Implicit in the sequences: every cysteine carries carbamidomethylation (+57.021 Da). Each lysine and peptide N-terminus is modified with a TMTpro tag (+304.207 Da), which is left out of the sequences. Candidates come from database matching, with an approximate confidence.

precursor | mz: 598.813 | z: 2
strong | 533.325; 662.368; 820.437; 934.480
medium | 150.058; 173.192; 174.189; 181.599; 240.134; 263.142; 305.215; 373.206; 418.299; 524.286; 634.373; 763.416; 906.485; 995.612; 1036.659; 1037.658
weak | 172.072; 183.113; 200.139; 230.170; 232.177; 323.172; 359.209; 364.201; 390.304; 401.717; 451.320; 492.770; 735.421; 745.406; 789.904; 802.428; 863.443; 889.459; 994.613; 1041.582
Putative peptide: LDETGNLM (high)
Mods: only the fixed ones | Molecular formula: C44[13C]7H86N10[15N]2O18S | Intensity explained: 69% | Backbone bonds with an ion: 7 of 7 | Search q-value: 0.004 | Source protein: Spectrin alpha chain, non-erythrocytic 1 (Sptan1, P16546) | Position in protein: 102-109 | Measured neutral mass: 1195.611 Da | Termini: one end was not made by the enzyme
Ion assignments:
mz,ion
150.06,y1
172.07,internal GN
263.14,y2
305.22,intact tag
390.30,a1
418.30,b1
533.33,b2
634.37,a3
662.37,b3
735.42,a4
745.41,b4-H2O
763.42,b4
802.43,b5-H2O
820.44,b5
906.49,a6
934.48,b6

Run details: Taxonomy: Mus musculus. Sample conditions: multiplex: pooled TMTpro-16plex channels of mixed experimental conditions. Protease used: trypsin. Note that the data were acquired on Orbitrap Eclipse with HCD fragmentation.